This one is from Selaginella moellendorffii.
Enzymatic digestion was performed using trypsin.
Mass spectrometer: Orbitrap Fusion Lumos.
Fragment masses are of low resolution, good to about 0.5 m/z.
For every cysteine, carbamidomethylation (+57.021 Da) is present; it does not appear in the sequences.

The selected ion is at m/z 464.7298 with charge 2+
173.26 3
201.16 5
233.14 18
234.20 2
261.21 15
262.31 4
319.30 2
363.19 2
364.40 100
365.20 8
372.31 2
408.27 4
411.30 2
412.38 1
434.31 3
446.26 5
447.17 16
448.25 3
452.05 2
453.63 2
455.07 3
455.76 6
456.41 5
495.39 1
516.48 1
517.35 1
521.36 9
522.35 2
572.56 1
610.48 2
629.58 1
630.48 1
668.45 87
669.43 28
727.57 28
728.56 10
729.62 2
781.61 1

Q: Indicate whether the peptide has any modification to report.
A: No reportable modification.

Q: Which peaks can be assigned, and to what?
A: 262.31 (y(2)+ +SR) | 319.30 (y(3)+ +G) | 434.31 (y(4)+ +D) | 521.36 (y(5)+ +S) | 668.45 (y(6)+ +F) | 408.27 (b(3)+ +FIF) | 495.39 (b(4)+ +S) | 610.48 (b(5)+ +D) | 233.14 (a(2)+) | 261.21 (b(2)+ or y(5)++) | 455.76 (p-H2O++) | 522.35 (y(5)+ 13C) | 669.43 (y(6)+ 13C)

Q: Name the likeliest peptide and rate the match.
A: FIFSDGSR
Match confidence: very strong

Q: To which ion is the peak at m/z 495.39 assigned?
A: At m/z 495.39: b(4)+, corresponding to the first 4 residues (FIFS), charge 1+.

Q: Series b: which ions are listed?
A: b3, b4 and b5.

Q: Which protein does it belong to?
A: phosphoglucomutase (alpha-D-glucose-1,6-bisphosphate-dependent) (SELMODRAFT_81154, D8R0Q3), residues 497 to 504 (shared; other genes: 1).